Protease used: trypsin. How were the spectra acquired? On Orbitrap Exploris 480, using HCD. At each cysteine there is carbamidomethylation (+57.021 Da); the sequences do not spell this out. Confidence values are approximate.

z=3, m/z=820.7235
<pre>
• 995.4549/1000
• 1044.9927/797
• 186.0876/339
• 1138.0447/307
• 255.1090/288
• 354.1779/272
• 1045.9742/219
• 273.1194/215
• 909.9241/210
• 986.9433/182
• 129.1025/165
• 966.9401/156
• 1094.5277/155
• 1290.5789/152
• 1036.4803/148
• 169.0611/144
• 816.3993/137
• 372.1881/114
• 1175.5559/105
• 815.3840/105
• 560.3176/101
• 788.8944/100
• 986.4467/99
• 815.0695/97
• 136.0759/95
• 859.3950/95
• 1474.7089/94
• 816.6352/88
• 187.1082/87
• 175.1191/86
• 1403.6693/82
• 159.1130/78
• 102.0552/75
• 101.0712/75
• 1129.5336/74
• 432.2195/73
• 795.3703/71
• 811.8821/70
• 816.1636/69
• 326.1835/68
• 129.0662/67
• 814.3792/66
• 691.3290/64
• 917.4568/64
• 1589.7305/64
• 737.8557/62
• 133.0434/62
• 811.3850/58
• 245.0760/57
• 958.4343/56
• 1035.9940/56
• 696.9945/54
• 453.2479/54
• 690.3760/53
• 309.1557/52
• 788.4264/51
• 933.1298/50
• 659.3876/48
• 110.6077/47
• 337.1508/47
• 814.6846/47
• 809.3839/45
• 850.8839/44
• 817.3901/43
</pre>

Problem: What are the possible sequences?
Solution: {"GQSVVGNTQDALDEEEEVKQER": 0.99}

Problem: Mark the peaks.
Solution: {"995.4549": "y17++", "1044.9927": "y18++", "186.0876": "b2", "1138.0447": "y20++", "255.1090": "b3-H2O", "354.1779": "b4-H2O", "273.1194": "b3", "909.9241": "y15++", "986.9433": "y17-NH3++", "966.9401": "y16++", "1094.5277": "y19++", "1290.5789": "y10", "1036.4803": "y18-NH3++", "169.0611": "b2-NH3", "372.1881": "b4", "1175.5559": "y9", "560.3176": "y4", "986.4467": "b10", "859.3950": "y14++", "1474.7089": "y12", "187.1082": "internal SV", "175.1191": "y1", "1403.6693": "y11", "159.1130": "internal SV-CO", "102.0552": "E immonium", "101.0712": "Q immonium", "1129.5336": "y20-NH3++", "432.2195": "y3", "795.3703": "y13++", "917.4568": "y7", "1589.7305": "y13", "737.8557": "y12++", "245.0760": "internal DE", "958.4343": "y16-NH3++", "1035.9940": "y18-H2O++", "453.2479": "b5-H2O", "788.4264": "y6", "659.3876": "y5", "850.8839": "y14-NH3++"}

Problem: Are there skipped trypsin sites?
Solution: The missed-cleavage count is 1, with no cut after K19.

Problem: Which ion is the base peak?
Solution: mz=995.4549; ion=y17++; description=the last 17 residues (GNTQDALDEEEEVKQER), charge 2+